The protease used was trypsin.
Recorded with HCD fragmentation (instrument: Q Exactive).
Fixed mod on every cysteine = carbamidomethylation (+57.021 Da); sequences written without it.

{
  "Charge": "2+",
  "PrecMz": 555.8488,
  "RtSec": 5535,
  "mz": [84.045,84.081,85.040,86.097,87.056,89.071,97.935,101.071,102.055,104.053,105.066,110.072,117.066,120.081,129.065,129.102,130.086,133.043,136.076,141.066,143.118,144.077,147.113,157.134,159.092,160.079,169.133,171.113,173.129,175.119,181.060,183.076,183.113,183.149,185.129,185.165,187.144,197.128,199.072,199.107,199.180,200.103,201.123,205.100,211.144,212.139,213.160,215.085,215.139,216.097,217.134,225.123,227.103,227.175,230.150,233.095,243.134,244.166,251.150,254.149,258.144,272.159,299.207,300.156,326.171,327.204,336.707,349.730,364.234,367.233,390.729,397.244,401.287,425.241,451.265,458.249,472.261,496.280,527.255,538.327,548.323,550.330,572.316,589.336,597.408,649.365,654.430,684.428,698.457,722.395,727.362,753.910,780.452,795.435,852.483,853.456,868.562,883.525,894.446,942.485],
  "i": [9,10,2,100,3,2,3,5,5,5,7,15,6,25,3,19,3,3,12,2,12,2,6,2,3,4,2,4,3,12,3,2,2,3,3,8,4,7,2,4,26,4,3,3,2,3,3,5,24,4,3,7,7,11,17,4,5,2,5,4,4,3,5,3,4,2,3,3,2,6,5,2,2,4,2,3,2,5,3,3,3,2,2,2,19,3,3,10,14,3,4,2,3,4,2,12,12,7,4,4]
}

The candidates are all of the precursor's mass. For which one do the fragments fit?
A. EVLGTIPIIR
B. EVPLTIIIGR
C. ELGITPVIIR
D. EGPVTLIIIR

It's C: ELGITPVIIR.

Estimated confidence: 0.99
Ions assigned:
immonium E-18 84.045
immonium L/I 86.097
a1 102.055
y1 175.119
a2 215.139
b2-18 225.123
b2 243.134
a3 272.159
y5^2 299.207
b3 300.156
y6^2 349.730
y3 401.287
b5-18 496.280
y5 597.408
y6 698.457
y8 868.562